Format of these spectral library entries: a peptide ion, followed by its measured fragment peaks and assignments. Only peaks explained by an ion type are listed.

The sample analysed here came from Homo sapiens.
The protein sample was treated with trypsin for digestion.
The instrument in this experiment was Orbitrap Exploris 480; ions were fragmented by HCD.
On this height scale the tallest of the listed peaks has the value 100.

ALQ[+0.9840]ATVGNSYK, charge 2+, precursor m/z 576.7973
Peak: 129.102, Intensity: 75 = y1-H2O+
Peak: 136.076, Intensity: 30 = Imm-Y
Peak: 147.113, Intensity: 89 = y1+
Peak: 157.133, Intensity: 100 = a2+
Peak: 185.128, Intensity: 63 = b2+
Peak: 385.209, Intensity: 20 = b4+
Peak: 568.272, Intensity: 55 = y5+
Peak: 667.341, Intensity: 32 = y6+
Peak: 768.385, Intensity: 39 = y7+
Peak: 839.425, Intensity: 46 = y8+
Peak: 950.457, Intensity: 20 = y9-H2O+
Peak: 968.465, Intensity: 42 = y9+
ID confidence: confident